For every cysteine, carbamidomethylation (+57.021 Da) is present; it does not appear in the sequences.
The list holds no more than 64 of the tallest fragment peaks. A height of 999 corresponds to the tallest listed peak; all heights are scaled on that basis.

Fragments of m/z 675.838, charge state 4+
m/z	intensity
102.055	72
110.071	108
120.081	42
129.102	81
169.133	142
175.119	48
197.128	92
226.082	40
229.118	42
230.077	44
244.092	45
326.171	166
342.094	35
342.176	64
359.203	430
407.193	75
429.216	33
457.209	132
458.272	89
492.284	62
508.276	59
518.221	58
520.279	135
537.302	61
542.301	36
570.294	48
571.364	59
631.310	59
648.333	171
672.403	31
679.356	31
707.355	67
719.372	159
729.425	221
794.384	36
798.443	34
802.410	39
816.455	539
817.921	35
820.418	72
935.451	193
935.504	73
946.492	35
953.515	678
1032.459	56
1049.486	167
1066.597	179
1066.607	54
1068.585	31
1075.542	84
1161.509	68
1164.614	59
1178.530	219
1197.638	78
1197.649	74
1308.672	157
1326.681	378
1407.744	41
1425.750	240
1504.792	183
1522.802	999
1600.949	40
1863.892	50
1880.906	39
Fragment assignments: 1522.80 -> y14 | 953.52 -> y9 | 816.46 -> y8 | 359.20 -> y3 | 1326.68 -> y12 | 1425.75 -> y13 | 729.43 -> y7 | 1178.53 -> b10 | 935.45 -> b8 | 1504.79 -> y14-H2O | 1066.60 -> y10 | 648.33 -> b5 | 1049.49 -> b9 | 326.17 -> EPV internal | 719.37 -> b6 | 1308.67 -> y12-H2O | 169.13 -> PV-CO internal | 520.28 -> b4 | 457.21 -> PVEM internal | 110.07 -> Imm-H | 197.13 -> PV internal | 458.27 -> y4 | 1197.64 -> y11 | 407.19 -> b3 | 935.50 -> y9-H2O | 102.06 -> Imm-E | 820.42 -> b7 | 1161.51 -> b10-NH3 | 707.36 -> PVEMLH internal | 342.18 -> y3-NH3 | 492.28 -> a4 | 508.28 -> y14³⁺ | 631.31 -> b5-NH3 | 1032.46 -> b9-NH3 | 1863.89 -> y17-NH3 | 570.29 -> PVEML internal | 175.12 -> y1 | 244.09 -> NE internal | 230.08 -> DN internal | 229.12 -> DI internal | 1407.74 -> y13-H2O | 226.08 -> NE-H2O internal | 1880.91 -> y17 | 802.41 -> b7-H2O | 798.44 -> y8-H2O | 672.40 -> y6
Matches:
#1 KYDIQATDNEPVEMLHSGTLVPSR (99%)
Modified residues: none; Monoisotopic mass: 2699.3225 Da; Intensity explained: 89%; Bonds covered: 19 of 23; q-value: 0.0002; Precursor neutral mass: 2699.323 Da

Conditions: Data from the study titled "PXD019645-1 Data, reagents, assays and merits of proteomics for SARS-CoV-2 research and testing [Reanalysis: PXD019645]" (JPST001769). The proteins underwent trypsin digestion. Acquisition was done on Orbitrap Fusion Lumos.